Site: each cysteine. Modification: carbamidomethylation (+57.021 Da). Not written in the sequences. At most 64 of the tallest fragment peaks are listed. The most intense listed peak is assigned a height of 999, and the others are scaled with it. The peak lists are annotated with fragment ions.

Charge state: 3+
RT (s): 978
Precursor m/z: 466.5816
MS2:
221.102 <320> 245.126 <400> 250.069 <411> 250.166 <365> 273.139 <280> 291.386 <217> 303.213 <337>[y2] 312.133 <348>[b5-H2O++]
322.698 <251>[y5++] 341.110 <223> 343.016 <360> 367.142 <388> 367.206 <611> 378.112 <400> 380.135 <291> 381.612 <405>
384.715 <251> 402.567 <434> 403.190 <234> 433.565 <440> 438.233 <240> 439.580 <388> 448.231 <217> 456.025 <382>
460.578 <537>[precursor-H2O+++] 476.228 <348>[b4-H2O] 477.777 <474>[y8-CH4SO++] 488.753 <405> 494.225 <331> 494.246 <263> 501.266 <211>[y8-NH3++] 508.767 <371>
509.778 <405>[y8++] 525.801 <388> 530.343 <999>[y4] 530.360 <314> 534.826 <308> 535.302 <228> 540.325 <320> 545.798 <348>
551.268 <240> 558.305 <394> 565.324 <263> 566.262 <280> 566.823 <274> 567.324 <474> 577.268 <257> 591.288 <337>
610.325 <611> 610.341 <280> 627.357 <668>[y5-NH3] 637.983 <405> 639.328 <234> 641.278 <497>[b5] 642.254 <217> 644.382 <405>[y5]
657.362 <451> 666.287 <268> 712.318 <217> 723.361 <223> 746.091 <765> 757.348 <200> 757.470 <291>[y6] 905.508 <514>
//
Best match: EHLNM[Oxidation]LNNLKR 99%
Modified residues: oxidation on M5
Monoisotopic mass: 1396.7245 Da
Share of listed intensity explained: 25%
From protein: Sec translocon accessory complex subunit YajC (CCNA_02071, A0A0H3CB17)
Protein's organism: Caulobacter vibrioides
Measured neutral mass: 1396.723 Da
Order taken from the database: E1-L3, N4-M5, N8-L9, K10-R11

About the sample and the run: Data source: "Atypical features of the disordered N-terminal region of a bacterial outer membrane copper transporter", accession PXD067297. Taxon: Caulobacter vibrioides NA1000. Conditions of this sample: strain: NA1000; medium: PYE. The peptides come from proteins digested with trypsin. Note that the instrument was timsTOF Pro.